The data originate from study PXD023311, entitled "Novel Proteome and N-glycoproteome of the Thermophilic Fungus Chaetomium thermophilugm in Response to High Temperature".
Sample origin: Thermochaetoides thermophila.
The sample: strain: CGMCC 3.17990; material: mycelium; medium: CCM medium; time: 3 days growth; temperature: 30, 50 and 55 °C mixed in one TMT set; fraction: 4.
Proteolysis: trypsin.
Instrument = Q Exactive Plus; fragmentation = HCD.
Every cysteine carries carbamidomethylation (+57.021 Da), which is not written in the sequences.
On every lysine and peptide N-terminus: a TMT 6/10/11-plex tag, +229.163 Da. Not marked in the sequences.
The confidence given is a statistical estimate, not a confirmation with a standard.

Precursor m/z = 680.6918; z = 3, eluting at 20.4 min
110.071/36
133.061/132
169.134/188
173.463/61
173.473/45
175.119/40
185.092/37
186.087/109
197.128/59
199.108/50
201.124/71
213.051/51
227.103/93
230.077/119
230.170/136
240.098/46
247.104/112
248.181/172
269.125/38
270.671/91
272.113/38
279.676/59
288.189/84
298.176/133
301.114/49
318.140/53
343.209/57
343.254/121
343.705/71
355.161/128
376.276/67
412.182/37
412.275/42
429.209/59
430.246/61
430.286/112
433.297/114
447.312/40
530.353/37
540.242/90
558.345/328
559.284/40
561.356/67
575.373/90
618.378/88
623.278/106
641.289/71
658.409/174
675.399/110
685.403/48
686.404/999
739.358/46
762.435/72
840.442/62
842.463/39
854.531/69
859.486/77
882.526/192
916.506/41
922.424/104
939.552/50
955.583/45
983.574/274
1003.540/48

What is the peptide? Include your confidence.
ISQQPVTPEQGQTVANN
Chance of being right: 0.99

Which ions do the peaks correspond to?
133.061 → y1+
247.104 → y2+
318.140 → y3+
343.254 → b1+
430.286 → b2+
558.345 → b3+
686.404 → b4+
882.526 → b6+
983.574 → b7+
230.077 → y2-NH3+
301.114 → y3-NH3+
412.275 → b2-H2O+
530.353 → a3+
658.409 → a4+
854.531 → a6+
955.583 → a7+
169.134 → int(PV-CO)
186.087 → int(QG)
197.128 → int(PV)
199.108 → int(TP)
201.124 → int(VT)
227.103 → int(PE)
298.176 → int(PVT)
355.161 → int(PEQ)
412.182 → int(PEQG)
540.242 → int(PEQGQ)
641.289 → int(PEQGQT)
230.170 → tag ion

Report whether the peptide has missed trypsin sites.
None.

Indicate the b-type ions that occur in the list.
b1, b2, b3, b4, b6 and b7.